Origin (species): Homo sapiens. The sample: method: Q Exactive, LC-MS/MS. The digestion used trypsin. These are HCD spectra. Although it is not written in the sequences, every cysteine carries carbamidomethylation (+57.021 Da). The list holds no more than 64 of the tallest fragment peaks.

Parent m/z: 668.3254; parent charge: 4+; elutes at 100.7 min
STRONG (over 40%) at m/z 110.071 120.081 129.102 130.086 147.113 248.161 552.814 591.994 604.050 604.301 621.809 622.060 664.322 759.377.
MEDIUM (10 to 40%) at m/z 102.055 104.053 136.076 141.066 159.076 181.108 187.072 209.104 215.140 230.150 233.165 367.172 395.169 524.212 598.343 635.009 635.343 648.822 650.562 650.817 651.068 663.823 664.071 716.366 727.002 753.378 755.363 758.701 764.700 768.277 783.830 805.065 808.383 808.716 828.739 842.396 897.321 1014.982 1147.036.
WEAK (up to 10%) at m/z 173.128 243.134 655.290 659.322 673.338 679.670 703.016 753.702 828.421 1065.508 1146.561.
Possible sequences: {"ADAHEEDELRAAEEQRIQSLMTK": 0.99}
Elemental formula: C109H180N34O42S
Theoretical neutral mass: 2669.2715 Da
Matched intensity: 83%
Cleavages seen: 13 of 22
Measured neutral mass: 2669.272 Da
Annotation: y21++++ iso1 622.060, y21++++ 621.809, y19+++ 759.377, imm. H 110.071, y20++++ 604.050, y20++++ iso1 604.301, y1-H2O 129.102, y1 147.113, y2 248.161, y9++ 552.814, y15+++ 591.994, y1-NH3 130.086, p-NH3++++ iso1 664.322, y22++++ iso1 650.817, b21+++ iso1 808.716, y20+++ 805.065, b20+++ 764.700, y18+++ 716.366, y16+++ iso1 635.343, p-NH3++++ 664.071, y22++++ iso2 651.068, imm. M 104.053, internal AH 209.104, p-H2O++++ 663.823, b19+++ 727.002, b4 395.169, y16+++ 635.009, y21+++ 828.739, y22++++ 650.562, a4 367.172, b14++ 783.830, b2 187.072, y2-H2O 230.150, b8 897.321, a2 159.076, b21+++ 808.383, internal EL-CO 215.140, imm. E 102.055, b7 768.277, internal AH-CO 181.108, b5 524.212, internal EL 243.134, y17+++ 673.338, b20++ 1146.561